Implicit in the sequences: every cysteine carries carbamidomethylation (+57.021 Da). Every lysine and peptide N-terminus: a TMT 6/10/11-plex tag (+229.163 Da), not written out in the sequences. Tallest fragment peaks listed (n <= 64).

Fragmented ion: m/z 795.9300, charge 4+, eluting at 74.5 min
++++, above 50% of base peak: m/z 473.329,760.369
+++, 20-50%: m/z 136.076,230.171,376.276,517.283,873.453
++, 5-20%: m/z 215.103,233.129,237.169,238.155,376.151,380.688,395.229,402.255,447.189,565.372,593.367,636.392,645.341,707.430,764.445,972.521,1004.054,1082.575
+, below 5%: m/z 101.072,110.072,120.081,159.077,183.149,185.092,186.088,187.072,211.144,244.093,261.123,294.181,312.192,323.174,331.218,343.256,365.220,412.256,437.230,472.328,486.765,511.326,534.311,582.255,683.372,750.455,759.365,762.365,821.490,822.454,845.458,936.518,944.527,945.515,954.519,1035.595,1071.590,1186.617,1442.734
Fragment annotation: 376.28 -> y1, 473.33 -> y2, 237.17 -> y2++, 636.39 -> y3, 707.43 -> y4, 822.45 -> y5, 1082.58 -> y7, 331.22 -> b1, 402.26 -> b2, 517.28 -> b3, 645.34 -> b4, 760.37 -> b5, 873.45 -> b6, 972.52 -> b7, 1071.59 -> b8, 1186.62 -> b9, 1442.73 -> b12, 954.52 -> b7-H2O, 845.46 -> a6, 944.53 -> a7, 159.08 -> AD-CO internal, 183.15 -> PL-CO internal, 186.09 -> GQ internal, 187.07 -> AD internal, 211.14 -> PL internal, 215.10 -> VD internal, 233.13 -> PY-CO internal, 244.09 -> DQ internal, 261.12 -> PY internal, 294.18 -> PLT-H2O internal, 312.19 -> PLT internal, 376.15 -> PYD internal, 447.19 -> PYDA internal, 101.07 -> Imm-Q, 136.08 -> Imm-Y, 230.17 -> tag ion
Best candidate: TADQDLVVDAGQPLTM[+15.9949]VVPYDAYPK (0.70); TADQDLVVDAGQP[+15.9949]LTMVVPYDAYPK (0.20)
The fragments leave the site open.
Source protein: Titin (Ttn, A2ASS6)
Position in protein: 14793-14817

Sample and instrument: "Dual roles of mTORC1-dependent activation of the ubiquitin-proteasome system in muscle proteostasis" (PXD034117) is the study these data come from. Species of origin: Mus musculus. Conditions of this sample: material: skeletal muscle. Protease for the digest: trypsin. Data acquired on Q Exactive HF.